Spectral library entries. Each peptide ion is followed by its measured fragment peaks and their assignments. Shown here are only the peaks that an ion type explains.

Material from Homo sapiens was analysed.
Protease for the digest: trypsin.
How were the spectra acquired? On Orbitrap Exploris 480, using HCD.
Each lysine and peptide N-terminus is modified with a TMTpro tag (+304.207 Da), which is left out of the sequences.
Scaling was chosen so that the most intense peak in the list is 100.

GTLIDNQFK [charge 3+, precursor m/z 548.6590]
120.08	16 <imm F>;
202.08	2 <int. DN-CO>;
229.12	6 <int. ID>;
230.08	9 <int. DN>;
243.11	4 <int. NQ>;
299.70	2 <y2++>;
305.21	7 <tag ion>;
343.16	2 <int. IDN>;
358.14	2 <int. DNQ>;
362.24	5 <b1>;
435.29	3 <a2>;
445.27	6 <b2-H2O>;
451.32	81 <y1>;
463.28	34 <b2>;
558.36	9 <b3-H2O>;
576.37	100 <b3>;
598.39	54 <y2>;
661.46	6 <a4>;
689.45	28 <b4>;
709.42	8 <y3-NH3>;
726.45	4 <y3>;
804.48	32 <b5>;
823.46	1 <y4-NH3>;
918.52	8 <b6>;
938.49	4 <y5-NH3>;
955.51	2 <y5>;
1029.55	2 <b7-NH3>;
1046.58	2 <b7>
Estimated confidence: almost certain, 99%